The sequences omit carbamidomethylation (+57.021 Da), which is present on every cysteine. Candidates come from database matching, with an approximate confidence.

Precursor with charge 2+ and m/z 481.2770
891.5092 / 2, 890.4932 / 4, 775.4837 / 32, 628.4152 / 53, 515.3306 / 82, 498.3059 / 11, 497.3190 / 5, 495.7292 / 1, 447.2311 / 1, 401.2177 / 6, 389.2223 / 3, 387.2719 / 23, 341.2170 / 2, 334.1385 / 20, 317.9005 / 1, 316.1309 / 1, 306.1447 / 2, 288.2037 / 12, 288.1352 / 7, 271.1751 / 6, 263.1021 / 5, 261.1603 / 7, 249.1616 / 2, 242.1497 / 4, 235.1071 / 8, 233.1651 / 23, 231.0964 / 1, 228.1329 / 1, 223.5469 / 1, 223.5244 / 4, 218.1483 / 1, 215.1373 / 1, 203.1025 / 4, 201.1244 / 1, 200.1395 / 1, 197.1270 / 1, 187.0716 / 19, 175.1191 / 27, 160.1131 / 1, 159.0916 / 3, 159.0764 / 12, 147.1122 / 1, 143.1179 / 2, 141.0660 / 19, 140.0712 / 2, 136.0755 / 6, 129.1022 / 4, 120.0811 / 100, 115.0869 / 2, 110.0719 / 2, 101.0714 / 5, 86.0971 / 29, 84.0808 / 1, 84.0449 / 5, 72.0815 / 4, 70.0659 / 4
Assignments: y1 +R 175.1191 | y2 +L 288.2037 | y3 +V 387.2719 | y4 +Q 515.3306 | y5 +L 628.4152 | y6 +F 775.4837 | b2 +AD 187.0716 | b3 +F 334.1385 | y2-NH3 271.1751 | y4-H2O 497.3190 | y4-NH3 498.3059 | b3-H2O 316.1309 | a2 159.0764 | a3 306.1447 | int. QV-CO 200.1395 | int. QV 228.1329 | int. FL-CO 233.1651 | int. DF-CO 235.1071 | int. LQ 242.1497 | int. FL 261.1603 | int. DF 263.1021 | int. LQV 341.2170 | imm(V) 72.0815 | imm(Q-NH3) 84.0449 | imm(L/I) 86.0971 | imm(Q) 101.0714 | imm(F) 120.0811
Possible peptides:
- ADFLQVLR (firm)
Molecular formula: C44H72N12O12
Precursor mass error: +0.2 ppm
Bonds covered: 6 of 7
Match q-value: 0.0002

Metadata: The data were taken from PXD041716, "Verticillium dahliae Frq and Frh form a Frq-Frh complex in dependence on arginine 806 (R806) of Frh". Sample: Verticillium dahliae JR2. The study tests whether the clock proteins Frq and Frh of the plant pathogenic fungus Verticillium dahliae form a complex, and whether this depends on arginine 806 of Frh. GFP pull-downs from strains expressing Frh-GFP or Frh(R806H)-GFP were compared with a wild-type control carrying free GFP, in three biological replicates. Recorded for this sample: strain: JR2; material: mycelium; medium: simulated xylem medium; time: 2 days; extract: GFP pull-down eluate. Digestion was done with trypsin. Instrument: Q Exactive HF. Processing: isotope clusters collapsed and converted to charge 1; other peaks left as measured.